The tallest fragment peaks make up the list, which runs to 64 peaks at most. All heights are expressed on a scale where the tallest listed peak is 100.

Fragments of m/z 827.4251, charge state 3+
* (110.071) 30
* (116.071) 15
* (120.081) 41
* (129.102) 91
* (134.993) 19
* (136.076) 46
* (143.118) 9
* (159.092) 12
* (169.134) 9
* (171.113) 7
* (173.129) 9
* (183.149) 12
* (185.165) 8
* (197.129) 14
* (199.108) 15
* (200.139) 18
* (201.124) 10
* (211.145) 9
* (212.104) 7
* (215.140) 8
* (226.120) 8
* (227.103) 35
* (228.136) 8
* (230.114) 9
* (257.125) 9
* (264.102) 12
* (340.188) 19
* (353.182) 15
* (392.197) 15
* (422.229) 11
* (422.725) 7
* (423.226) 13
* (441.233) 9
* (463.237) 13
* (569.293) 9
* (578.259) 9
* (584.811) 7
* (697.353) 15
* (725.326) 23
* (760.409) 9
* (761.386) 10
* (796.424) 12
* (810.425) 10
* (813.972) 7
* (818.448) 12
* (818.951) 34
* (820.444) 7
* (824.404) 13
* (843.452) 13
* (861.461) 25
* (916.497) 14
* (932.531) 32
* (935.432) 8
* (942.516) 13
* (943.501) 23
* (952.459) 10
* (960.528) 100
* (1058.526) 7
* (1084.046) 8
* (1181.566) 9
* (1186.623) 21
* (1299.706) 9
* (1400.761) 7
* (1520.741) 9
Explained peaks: y2 = 264.102 | y3 = 392.197 | y4 = 463.237 | y5 = 578.259 | y6 = 725.326 | y7 = 824.404 | y8 = 952.459 | y10 = 1181.566 | y13 = 1520.741 | b2 = 257.125 | b6 = 760.409 | b7 = 861.461 | b8 = 960.528 | b10 = 1186.623 | b11 = 1299.706 | b12 = 1400.761 | y8-17 = 935.432 | b7-18 = 843.452 | b7-18^2 = 422.229 | b7-17^2 = 422.725 | b8-18 = 942.516 | b8-17 = 943.501 | b10-18^2 = 584.811 | a8 = 932.531 | internal-VP-28 = 169.134 | internal-TV-28 = 173.129 | internal-VP = 197.129 | internal-PE-28 = 199.108 | internal-AK = 200.139 | internal-TV = 201.124 | internal-TQ-18 = 212.104 | internal-LT = 215.140 | internal-PE = 227.103 | internal-QV = 228.136 | internal-TQ = 230.114 | internal-PEL = 340.188 | internal-PELT = 441.233 | internal-PELTQ = 569.293 | internal-PELTQQ = 697.353 | imm F = 120.081 | imm Y = 136.076
Top candidate: QQYRALTVPELTQQVFDAKNM
Assignment confidence: confident, 99%
Modified residues: none
Chemical formula: C109H174N30O34S
Calculated mass: 2479.2529 Da
Precursor mass error: +0.2 ppm
Share of listed intensity explained: 65%
Protein match: Tubulin beta chain (TUBB, P07437)
Taxon: Homo sapiens
Neutral mass: 2479.253 Da
Residues the ladder does not order: Y3-L6, P9-E10, N20-M21

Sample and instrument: The study covers Escherichia coli and Homo sapiens. Sample conditions: strain: A549; material: cells. The spectra come from peptides that were not subjected to protease digestion. Spectra from Orbitrap Exploris 480, fragmentation method HCD.